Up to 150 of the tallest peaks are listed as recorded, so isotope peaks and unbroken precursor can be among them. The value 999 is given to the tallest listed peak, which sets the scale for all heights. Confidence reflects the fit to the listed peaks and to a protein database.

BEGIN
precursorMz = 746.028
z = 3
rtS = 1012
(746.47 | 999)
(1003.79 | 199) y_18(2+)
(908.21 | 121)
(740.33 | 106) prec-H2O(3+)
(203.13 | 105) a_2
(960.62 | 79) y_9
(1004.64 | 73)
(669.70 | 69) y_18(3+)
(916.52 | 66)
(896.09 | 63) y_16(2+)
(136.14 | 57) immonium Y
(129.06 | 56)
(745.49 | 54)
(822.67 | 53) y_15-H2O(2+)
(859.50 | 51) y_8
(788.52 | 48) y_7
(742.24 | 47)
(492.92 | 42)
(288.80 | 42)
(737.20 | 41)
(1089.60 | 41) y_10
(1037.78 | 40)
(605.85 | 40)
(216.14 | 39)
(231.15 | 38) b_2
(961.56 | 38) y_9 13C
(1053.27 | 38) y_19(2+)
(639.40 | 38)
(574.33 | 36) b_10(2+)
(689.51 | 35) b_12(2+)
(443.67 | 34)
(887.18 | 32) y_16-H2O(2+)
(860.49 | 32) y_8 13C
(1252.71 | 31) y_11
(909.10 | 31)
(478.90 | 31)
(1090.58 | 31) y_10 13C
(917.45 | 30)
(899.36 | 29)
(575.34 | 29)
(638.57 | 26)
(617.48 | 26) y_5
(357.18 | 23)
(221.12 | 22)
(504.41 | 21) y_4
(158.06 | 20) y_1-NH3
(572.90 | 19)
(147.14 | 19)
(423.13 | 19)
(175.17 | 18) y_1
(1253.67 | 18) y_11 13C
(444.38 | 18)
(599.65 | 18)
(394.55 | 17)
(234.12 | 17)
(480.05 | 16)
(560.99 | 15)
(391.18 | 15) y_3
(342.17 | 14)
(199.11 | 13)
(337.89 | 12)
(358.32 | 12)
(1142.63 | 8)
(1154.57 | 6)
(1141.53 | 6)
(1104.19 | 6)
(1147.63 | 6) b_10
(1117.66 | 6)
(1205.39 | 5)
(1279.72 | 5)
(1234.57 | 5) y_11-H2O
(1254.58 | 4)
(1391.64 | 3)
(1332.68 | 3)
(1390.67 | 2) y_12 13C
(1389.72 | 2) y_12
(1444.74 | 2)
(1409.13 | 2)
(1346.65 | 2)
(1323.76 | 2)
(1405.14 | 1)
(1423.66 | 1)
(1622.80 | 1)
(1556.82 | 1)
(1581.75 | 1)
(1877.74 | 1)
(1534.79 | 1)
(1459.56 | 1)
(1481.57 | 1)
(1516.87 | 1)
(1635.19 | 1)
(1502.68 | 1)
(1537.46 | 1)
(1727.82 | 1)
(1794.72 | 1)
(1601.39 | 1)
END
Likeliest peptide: MVSKEQGSHYETAGNLLSER, probability 99%
Elemental formula: C93H150N28O34S
Calculated monoisotopic mass: 2235.0590 Da
Share of listed intensity explained: 37%
Backbone bonds with an ion: 13 of 19
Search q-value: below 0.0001
Source protein: Microtubule-actin cross-linking factor 1, isoforms 1/2/3/4 (Macf1, Q9QXZ0)
Precursor neutral mass: 2235.062 Da

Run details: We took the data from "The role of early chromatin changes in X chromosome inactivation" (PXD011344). The biological source of the sample is Mus musculus. Conditions of this sample: strain: TX1072 female embryonic stem cell line or derived clone; material: embryonic stem cell nuclear extract; extract: anti-FLAG immunoprecipitation, on-bead digest. Enzyme: trypsin. Acquisition: HCD on Orbitrap Fusion. The fragment scans are low resolution (about ±0.5 m/z).